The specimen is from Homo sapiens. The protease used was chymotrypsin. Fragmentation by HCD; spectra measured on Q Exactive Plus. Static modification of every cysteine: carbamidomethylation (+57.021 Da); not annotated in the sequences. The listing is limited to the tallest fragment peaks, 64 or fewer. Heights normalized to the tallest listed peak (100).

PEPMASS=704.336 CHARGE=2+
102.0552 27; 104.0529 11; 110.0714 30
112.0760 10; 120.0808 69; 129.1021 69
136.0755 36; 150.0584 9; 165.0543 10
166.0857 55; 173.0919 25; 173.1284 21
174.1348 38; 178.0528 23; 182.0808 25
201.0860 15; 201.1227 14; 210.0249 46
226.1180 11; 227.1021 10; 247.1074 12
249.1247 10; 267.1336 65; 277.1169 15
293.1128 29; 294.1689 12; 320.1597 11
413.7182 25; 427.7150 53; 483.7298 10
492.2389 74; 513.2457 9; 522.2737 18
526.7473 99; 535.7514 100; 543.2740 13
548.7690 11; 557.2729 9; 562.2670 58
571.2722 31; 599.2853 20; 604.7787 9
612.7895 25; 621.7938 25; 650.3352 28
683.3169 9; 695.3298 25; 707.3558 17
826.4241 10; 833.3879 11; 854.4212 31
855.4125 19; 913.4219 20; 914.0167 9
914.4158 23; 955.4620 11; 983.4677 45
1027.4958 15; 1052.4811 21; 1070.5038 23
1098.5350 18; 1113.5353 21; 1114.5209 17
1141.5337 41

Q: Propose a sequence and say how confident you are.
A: HREVQGFESATF [99%]

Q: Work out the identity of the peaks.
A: 166.0857 = y(1), 267.1336 = y(2), 294.1689 = b(2), 522.2737 = b(4), 650.3352 = b(5), 707.3558 = b(6), 854.4212 = b(7), 427.7150 = b(7) 2+, 983.4677 = b(8), 492.2389 = b(8) 2+, 1070.5038 = b(9), 535.7514 = b(9) 2+, 1141.5337 = b(10), 571.2722 = b(10) 2+, 621.7938 = b(11) 2+, 249.1247 = y(2)-H2O, 320.1597 = y(3)-H2O, 483.7298 = b(8)-NH3 2+, 1052.4811 = b(9)-H2O, 526.7473 = b(9)-H2O 2+, 562.2670 = b(10)-H2O 2+, 612.7895 = b(11)-H2O 2+, 826.4241 = a(7), 1113.5353 = a(10), 695.3298 = precursor-H2O 2+, 173.0919 = int. AT, 277.1169 = int. FE, 102.0552 = imm. E, 110.0714 = imm. H, 120.0808 = imm. F